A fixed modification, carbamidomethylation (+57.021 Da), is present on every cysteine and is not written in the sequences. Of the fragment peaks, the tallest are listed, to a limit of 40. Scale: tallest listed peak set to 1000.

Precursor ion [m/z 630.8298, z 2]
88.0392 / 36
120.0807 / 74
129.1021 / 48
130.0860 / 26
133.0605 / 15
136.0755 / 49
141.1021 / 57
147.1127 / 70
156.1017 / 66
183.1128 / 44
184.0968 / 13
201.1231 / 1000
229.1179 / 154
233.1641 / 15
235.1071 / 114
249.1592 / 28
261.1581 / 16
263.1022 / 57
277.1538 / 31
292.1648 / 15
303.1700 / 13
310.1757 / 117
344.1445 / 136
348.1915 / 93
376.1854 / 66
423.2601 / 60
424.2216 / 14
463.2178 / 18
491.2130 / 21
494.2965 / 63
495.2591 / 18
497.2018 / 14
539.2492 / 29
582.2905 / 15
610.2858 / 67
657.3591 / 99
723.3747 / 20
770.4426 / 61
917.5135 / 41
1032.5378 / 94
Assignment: DIDFIYALYK
Confidence in the match: 99%
Chemical formula: C62H89N11O17; Explained intensity: 89%; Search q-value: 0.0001; Precursor neutral mass: 1259.645 Da; Residues the ladder does not order: D1-I2
Peaks accounted for: a1 88.0392, imm F 120.0807, y1-18 129.1021, y1-17 130.0860, imm Y 136.0755, y1 147.1127, a2 201.1231, b2 229.1179, internal FI-28 233.1641, internal YA 235.1071, internal IY-28 249.1592, internal FI 261.1581, internal DF 263.1022, internal IY 277.1538, y2-18 292.1648, y2 310.1757, b3 344.1445, internal IYA 348.1915, internal IDF 376.1854, y3 423.2601, internal FIY 424.2216, a4 463.2178, b4 491.2130, y4 494.2965, internal FIYA 495.2591, internal DFIY 539.2492, y5 657.3591, y6 770.4426, y7 917.5135, y8 1032.5378

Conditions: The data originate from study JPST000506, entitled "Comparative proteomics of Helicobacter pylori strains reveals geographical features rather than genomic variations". Conditions of this sample: organism: Helicobacter pylori. Digested with trypsin.